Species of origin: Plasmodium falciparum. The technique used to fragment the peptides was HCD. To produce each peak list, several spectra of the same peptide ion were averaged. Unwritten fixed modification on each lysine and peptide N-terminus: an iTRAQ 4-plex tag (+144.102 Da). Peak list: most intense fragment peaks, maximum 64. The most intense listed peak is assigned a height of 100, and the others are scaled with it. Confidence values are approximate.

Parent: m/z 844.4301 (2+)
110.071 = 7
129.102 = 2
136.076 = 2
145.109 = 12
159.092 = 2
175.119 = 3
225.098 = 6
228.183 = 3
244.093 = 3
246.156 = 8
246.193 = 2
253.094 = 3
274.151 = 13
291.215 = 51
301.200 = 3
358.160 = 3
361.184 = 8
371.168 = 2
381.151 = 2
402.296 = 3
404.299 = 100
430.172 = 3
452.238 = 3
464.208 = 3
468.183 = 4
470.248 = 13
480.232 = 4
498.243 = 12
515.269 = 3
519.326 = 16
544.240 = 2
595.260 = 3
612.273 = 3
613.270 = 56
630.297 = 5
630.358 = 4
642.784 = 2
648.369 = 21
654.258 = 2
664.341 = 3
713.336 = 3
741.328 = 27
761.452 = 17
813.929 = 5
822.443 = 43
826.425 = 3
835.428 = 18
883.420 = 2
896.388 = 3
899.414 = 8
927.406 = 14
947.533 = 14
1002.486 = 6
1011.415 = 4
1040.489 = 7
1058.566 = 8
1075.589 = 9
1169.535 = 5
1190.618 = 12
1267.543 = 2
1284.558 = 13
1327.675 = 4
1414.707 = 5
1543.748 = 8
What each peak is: 291.215 y1 +K, 404.299 y2 +I, 519.326 y3 +D, 648.369 y4 +E, 761.452 y5 +I, 947.533 y6 +W, 1075.589 y7 +Q, 1190.618 y8 +D, 1327.675 y9 +H, 664.341 y9(2+), 1414.707 y10 +S, 274.151 b1 +E, 361.184 b2 +S, 498.243 b3 +H, 613.270 b4 +D, 741.328 b5 +Q, 371.168 b5(2+), 927.406 b6 +W, 464.208 b6(2+), 1040.489 b7 +I, 1169.535 b8 +E, 1284.558 b9 +D, 642.784 b9(2+), 630.358 y4-18, 1058.566 y7-17, 480.232 b3-18, 595.260 b4-18, 1267.543 b9-17, 246.156 a1, 470.248 a3, 713.336 a5, 899.414 a6, 835.428 prec-18(2+), 225.098 SH internal, 244.093 DQ internal, 253.094 HD internal, 358.160 IED internal, 381.151 HDQ internal, 430.172 DQW internal, 468.183 SHDQ internal, 544.240 WIED internal, 110.071 imm(H), 159.092 imm(W), 145.109 tag ion
First choice: ESHDQWIEDIK
Certainty: secure, 99%
Runners-up: -
PTMs: only the fixed ones
Matched intensity: 83%